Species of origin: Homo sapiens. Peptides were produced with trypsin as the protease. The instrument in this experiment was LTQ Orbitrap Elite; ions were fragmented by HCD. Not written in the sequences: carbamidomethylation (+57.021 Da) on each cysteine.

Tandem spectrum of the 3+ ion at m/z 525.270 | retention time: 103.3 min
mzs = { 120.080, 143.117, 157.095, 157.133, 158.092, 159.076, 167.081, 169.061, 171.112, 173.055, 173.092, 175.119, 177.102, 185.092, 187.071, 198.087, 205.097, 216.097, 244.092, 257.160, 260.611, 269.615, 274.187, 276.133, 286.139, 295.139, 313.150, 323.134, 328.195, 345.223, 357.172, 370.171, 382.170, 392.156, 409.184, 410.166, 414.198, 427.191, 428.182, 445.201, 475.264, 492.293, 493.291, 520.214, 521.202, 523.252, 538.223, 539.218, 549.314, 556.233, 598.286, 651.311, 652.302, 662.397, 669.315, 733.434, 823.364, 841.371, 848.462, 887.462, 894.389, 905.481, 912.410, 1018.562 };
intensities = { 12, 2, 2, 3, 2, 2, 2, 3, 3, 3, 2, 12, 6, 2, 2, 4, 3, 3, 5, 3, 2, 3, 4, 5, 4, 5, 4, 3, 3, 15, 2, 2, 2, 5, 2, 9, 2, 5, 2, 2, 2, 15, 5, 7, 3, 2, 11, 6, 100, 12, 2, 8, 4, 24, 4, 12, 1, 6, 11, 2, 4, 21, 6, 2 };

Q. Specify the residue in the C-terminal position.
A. R = arginine.

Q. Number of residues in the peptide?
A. 16 residues.

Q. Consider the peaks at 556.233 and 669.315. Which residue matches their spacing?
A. Observed 113.082, residue mass 113.084, matched to leucine or isoleucine (L/I).

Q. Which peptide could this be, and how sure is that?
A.
#1 EGGPSQIGDALGFAVR [99%]

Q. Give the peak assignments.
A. F immonium 120.080, int. IG-CO 143.117, int. PS-CO 157.095, y1-NH3 158.092, a2 159.076, int. PS-H2O 167.081, b2-H2O 169.061, int. IG 171.112, int. GD 173.055, y1 175.119, int. GF-CO 177.102, int. PS 185.092, b2 187.071, int. GF 205.097, a3 216.097, b3 244.092, y2-NH3 257.160, y2 274.187, int. GFA 276.133, int. IGD 286.139, int. PSQ-H2O 295.139, int. PSQ 313.150, b4-H2O 323.134, y3-NH3 328.195, y3 345.223, int. GPSQ 370.171, b5-H2O 410.166, int. QIGD 414.198, y4-NH3 475.264, y4 492.293, b6-H2O 538.223, y5 549.314, b6 556.233, int. PSQIGD 598.286, b7-H2O 651.311, y6 662.397, b7 669.315, y7 733.434, b9-H2O 823.364, b9 841.371, y8 848.462, b10-H2O 894.389, y9 905.481, b10 912.410, y10 1018.562

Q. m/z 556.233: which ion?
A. The peak at m/z 556.233 comes from b6, that is, the first 6 residues (EGGPSQ), charge 1+.

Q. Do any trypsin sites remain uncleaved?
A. Count: 0.

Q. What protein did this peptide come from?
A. von Willebrand factor (VWF, P04275), residues 1764 to 1779.

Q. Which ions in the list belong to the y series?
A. y1, y2, y3, y4, y5, y6, y7, y8, y9 and y10.